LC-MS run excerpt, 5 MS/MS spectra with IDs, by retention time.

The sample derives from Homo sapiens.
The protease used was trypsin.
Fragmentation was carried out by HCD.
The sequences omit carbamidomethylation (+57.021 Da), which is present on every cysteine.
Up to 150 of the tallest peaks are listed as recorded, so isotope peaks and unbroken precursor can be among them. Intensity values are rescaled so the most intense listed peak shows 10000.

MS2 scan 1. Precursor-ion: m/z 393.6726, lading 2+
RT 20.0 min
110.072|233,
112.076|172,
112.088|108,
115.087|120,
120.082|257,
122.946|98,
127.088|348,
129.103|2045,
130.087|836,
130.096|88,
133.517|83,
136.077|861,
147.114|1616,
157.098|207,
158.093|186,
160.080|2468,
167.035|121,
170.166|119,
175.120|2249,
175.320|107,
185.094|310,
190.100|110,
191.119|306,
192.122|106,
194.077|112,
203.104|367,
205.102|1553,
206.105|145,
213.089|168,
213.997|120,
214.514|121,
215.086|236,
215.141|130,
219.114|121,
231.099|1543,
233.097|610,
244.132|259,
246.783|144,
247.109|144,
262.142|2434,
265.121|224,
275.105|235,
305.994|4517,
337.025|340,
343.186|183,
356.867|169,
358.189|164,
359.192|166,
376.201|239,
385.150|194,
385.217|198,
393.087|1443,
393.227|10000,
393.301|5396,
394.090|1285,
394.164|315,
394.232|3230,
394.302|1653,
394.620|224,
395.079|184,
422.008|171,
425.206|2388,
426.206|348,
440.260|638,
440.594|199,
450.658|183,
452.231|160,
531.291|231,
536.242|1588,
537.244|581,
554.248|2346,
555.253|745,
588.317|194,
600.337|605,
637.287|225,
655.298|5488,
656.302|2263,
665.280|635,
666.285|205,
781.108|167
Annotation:
y1	147.114
y2	262.142
y3	425.206
y4	554.248
y5	655.298
b2	233.097
y1-H2O	129.103
y1-NH3	130.087
y2-H2O	244.132
y4-H2O	536.242
y5-H2O	637.287
b2-H2O	215.086
a2	205.102
int TE-CO	203.104
int TE-H2O	213.089
int TE	231.099
int TEY	394.164
Imm-Y	136.077
a2 isotope	206.105
y3 isotope	426.206
y4-H2O isotope	537.244
y4 isotope	555.253
y5 isotope	656.302
Top candidate: MTEYDK (very strong)
Formula: C33H51N7O13S | Bonds covered: 5 of 5 | From protein: Proto-oncogene vav (VAV1, P15498) | Protein positions: 189-194 | Organism: Homo sapiens

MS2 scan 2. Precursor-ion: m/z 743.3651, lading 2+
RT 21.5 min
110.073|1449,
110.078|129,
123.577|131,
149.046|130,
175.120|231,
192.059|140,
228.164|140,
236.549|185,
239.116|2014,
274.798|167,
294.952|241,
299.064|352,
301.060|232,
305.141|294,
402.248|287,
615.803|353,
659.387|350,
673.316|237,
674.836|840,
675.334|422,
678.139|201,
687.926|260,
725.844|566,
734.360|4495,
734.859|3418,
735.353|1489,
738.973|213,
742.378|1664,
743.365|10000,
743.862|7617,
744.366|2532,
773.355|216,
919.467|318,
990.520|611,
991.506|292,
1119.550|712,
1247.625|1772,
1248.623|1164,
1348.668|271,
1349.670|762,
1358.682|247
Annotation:
y1	175.120
y3	402.248
y5	659.387
y7	919.467
y8	990.520
y9	1119.550
y10	1247.625
y11	1348.668
y11^2	674.836
b2	239.116
y10-NH3^2	615.803
precursor-H2O^2	734.360
precursor^2	743.365
Imm-H	110.073
y11^2 isotope	675.334
precursor-H2O^2 isotope	734.859
precursor^2 isotope	743.862
precursor^2 2nd isotope	744.366
y10 isotope	1248.623
Top candidate: HTQEAMEKENLR (very strong)
Formula: C60H100N20O22S | Bonds covered: 8 of 11 | From protein: Proto-oncogene vav (VAV1, P15498) | Protein positions: 346-357 | Organism: Homo sapiens

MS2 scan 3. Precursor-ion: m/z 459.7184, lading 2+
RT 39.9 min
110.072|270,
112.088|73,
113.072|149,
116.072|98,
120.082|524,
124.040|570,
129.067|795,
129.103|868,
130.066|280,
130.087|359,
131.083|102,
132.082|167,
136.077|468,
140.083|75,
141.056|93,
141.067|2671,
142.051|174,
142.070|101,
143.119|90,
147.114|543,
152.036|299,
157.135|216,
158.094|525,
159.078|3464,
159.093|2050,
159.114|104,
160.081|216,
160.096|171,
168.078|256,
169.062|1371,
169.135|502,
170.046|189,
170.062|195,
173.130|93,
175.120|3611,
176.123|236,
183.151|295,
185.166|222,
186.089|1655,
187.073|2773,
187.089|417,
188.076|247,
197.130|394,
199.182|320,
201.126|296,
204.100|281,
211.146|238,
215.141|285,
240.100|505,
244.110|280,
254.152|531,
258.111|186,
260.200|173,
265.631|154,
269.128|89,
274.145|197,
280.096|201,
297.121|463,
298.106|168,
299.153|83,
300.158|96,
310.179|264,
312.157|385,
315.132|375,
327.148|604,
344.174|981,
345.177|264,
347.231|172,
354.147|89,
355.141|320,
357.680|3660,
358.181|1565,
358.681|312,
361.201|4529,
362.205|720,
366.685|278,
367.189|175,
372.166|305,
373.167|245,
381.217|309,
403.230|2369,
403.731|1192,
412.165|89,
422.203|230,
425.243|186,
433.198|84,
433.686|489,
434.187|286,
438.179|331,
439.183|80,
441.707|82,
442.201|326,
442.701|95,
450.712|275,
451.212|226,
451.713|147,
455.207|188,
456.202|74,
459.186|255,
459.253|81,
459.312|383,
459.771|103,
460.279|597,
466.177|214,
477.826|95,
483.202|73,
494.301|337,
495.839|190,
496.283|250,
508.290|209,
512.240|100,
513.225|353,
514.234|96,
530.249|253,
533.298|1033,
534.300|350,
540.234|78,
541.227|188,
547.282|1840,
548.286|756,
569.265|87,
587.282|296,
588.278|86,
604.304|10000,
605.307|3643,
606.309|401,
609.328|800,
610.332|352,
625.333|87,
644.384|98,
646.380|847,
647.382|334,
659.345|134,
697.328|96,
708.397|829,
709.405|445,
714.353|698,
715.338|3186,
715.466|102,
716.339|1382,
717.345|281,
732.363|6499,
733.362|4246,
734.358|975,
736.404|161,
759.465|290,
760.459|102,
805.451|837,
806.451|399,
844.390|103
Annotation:
y1	175.120
y2	361.201
y3	547.282
y4	604.304
y5	732.363
y5^2	366.685
b2	187.073
b3	315.132
y1-NH3	158.094
y2-NH3	344.174
y4-NH3	587.282
y5-NH3	715.338
b2-H2O	169.062
b2-NH3	170.046
b3-H2O	297.121
b3-NH3	298.106
b4-H2O	354.147
a2	159.078
precursor-H2O^2	450.712
int QG	186.089
int GW	244.110
int Q[Deamidated]Q	258.111
int WW	373.167
Imm-R-NH3	112.088
Imm-W	159.093
a2 isotope	160.081
Imm-W isotope	160.096
y1 isotope	176.123
b2 isotope	188.076
y2-NH3 isotope	345.177
y2 isotope	362.205
y5^2 isotope	367.189
precursor-H2O^2 isotope	451.212
precursor-H2O^2 2nd isotope	451.713
y3 isotope	548.286
y4 isotope	605.307
y4 2nd isotope	606.309
y5-NH3 isotope	716.339
y5-NH3 2nd isotope	717.345
y5 isotope	733.362
Top candidate: GQ[Deamidated]QGWWR (very strong)
Formula: C42H55N13O11 | Bonds covered: 5 of 6 | From protein: Proto-oncogene vav (VAV1, P15498) | Protein positions: 816-822 | Organism: Homo sapiens

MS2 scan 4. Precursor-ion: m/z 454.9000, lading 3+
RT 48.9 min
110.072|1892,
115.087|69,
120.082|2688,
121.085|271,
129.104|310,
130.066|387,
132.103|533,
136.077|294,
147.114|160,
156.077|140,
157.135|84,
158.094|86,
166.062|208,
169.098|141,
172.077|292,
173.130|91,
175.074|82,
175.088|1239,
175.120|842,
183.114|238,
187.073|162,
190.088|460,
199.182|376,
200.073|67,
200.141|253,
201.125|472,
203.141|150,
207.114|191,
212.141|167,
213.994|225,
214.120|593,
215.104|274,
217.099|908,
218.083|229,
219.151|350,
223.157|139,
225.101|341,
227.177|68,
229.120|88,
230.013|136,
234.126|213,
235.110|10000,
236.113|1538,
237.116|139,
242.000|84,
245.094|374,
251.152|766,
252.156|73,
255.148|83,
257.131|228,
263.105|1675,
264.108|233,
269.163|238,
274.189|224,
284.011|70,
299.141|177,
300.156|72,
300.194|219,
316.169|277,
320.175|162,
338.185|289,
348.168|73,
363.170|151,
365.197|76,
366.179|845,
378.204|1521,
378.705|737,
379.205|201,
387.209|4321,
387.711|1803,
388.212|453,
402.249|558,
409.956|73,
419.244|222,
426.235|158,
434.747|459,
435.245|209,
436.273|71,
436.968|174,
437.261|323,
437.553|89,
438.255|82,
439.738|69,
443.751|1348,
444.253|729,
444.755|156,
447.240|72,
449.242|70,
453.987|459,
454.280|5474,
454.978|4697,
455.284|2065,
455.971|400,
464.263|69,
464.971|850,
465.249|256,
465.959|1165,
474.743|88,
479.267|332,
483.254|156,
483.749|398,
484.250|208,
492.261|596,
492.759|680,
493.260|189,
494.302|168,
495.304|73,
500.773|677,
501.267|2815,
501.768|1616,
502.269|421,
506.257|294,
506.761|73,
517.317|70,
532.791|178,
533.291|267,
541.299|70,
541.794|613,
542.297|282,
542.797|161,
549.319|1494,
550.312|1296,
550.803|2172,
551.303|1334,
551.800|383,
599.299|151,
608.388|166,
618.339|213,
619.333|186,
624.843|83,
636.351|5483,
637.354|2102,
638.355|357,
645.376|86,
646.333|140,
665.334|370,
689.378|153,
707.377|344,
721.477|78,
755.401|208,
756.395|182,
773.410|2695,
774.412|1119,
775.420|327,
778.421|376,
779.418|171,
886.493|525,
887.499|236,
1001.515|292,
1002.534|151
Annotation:
y1	175.120
y2	274.189
y3	402.249
y4	549.319
y5	636.351
y6	773.410
y6^2	387.209
y7	886.493
y7^2	443.751
y8	1001.515
y8^2	501.267
y9^2	550.803
b2	263.105
y1-NH3	158.094
y5-H2O	618.339
y6-H2O	755.401
y6-H2O^2	378.204
y7-H2O^2	434.747
y8-H2O^2	492.261
y9-H2O^2	541.794
b2-H2O	245.094
a2	235.110
int N[Deamidated]L-CO	201.125
int VN[Deamidated]	215.104
int LH-CO	223.157
int HS	225.101
int N[Deamidated]L	229.120
int LH	251.152
int LHS-H2O	320.175
int LHS	338.185
int SFQ	363.170
int N[Deamidated]LH	366.179
int VN[Deamidated]LH	465.249
Imm-H	110.072
Imm-F	120.082
Imm-F isotope	121.085
a2 isotope	236.113
a2 2nd isotope	237.116
int LH isotope	252.156
b2 isotope	264.108
y6-H2O^2 isotope	378.705
y6-H2O^2 2nd isotope	379.205
y6^2 isotope	387.711
y6^2 2nd isotope	388.212
y7-H2O^2 isotope	435.245
y7^2 isotope	444.253
y7^2 2nd isotope	444.755
y8-H2O^2 isotope	492.759
y8-H2O^2 2nd isotope	493.260
y8^2 isotope	501.768
y8^2 2nd isotope	502.269
y9-H2O^2 isotope	542.297
y9-H2O^2 2nd isotope	542.797
y9^2 isotope	551.303
y9^2 2nd isotope	551.800
y5 isotope	637.354
y5 2nd isotope	638.355
y6 isotope	774.412
y6 2nd isotope	775.420
y7 isotope	887.499
Top candidate: DFVN[Deamidated]LHSFQVR (very strong)
Formula: C62H91N17O18 | Bonds covered: 9 of 10 | From protein: Proto-oncogene vav (VAV1, P15498) | Protein positions: 445-455 | Organism: Homo sapiens

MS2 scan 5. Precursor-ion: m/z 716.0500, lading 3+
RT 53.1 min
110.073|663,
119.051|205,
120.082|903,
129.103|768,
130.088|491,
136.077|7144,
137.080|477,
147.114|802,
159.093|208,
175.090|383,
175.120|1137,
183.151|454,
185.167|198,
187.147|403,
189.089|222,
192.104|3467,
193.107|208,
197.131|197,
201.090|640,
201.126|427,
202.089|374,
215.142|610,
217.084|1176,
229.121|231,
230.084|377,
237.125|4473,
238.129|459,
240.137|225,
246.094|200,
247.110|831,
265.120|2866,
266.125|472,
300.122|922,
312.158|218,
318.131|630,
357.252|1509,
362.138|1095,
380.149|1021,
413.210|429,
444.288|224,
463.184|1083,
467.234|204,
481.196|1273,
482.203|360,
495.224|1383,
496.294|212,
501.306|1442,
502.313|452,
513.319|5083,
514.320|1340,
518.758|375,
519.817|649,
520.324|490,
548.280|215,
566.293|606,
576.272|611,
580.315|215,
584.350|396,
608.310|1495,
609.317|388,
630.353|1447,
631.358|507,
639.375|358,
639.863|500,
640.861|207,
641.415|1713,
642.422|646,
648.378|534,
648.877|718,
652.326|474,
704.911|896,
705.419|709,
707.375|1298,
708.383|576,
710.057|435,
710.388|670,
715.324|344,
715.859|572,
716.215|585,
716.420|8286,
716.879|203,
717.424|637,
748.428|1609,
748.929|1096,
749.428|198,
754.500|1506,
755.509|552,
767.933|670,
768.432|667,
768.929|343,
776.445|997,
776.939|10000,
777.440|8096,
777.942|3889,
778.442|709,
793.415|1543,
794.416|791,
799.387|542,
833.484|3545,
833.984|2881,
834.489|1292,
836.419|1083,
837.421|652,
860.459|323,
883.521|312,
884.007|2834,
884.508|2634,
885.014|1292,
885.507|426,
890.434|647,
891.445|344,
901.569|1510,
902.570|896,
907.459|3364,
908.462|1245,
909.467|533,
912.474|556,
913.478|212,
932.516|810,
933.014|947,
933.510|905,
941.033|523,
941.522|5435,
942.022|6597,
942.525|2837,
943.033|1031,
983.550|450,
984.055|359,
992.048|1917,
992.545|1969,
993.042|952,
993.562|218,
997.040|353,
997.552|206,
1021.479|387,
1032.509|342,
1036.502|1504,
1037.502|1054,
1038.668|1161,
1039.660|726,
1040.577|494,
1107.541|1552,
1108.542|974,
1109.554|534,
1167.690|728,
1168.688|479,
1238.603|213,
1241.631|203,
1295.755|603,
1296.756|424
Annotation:
y1	175.120
y4	513.319
y5	641.415
y6	754.500
y7	901.569
y8^2	519.817
y11^2	704.911
y12^2	748.428
y13^2	776.939
y14^2	833.484
y15^2	884.007
y16^2	941.522
y17^2	992.048
b2	265.120
b3	380.149
b4	481.196
y4-NH3	496.294
y10-NH3^2	639.863
y13-H2O^2	767.933
y16-H2O^2	932.516
b2-H2O	247.110
b3-H2O	362.138
b4-H2O	463.184
b5-H2O	576.272
a2	237.125
precursor-H2O^3	710.057
int TL-CO	187.147
int TD-CO	189.089
int TL-H2O	197.131
int SI	201.126
int TL	215.142
int TD	217.084
int TDT-H2O	300.122
int TDT	318.131
Imm-H	110.073
Imm-F	120.082
Imm-Y	136.077
Imm-Y isotope	137.080
a2 isotope	238.129
b2 isotope	266.125
b4 isotope	482.203
y4 isotope	514.320
y8^2 isotope	520.324
y5 isotope	642.422
y11^2 isotope	705.419
precursor-H2O^3 isotope	710.388
y12^2 isotope	748.929
y12^2 2nd isotope	749.428
y6 isotope	755.509
y13-H2O^2 isotope	768.432
y13-H2O^2 2nd isotope	768.929
y13^2 isotope	777.440
y13^2 2nd isotope	777.942
y13^2 3rd isotope	778.442
y14^2 isotope	833.984
y14^2 2nd isotope	834.489
y15^2 isotope	884.508
y15^2 2nd isotope	885.014
y7 isotope	902.570
y16-H2O^2 isotope	933.014
y16-H2O^2 2nd isotope	933.510
y16^2 isotope	942.022
y16^2 2nd isotope	942.525
y16^2 3rd isotope	943.033
y17^2 isotope	992.545
y17^2 2nd isotope	993.042
Top candidate: YTDTLGSIQQ[Deamidated]HFLKPLQR (strong) / YTDTLGSIQ[Deamidated]QHFLKPLQR (very weak)
Too few site-determining ions to place the modification firmly.
Formula: C97H152N26O29 | Bonds covered: 13 of 17 | From protein: Proto-oncogene vav (VAV1, P15498) | Protein positions: 209-226 | Organism: Homo sapiens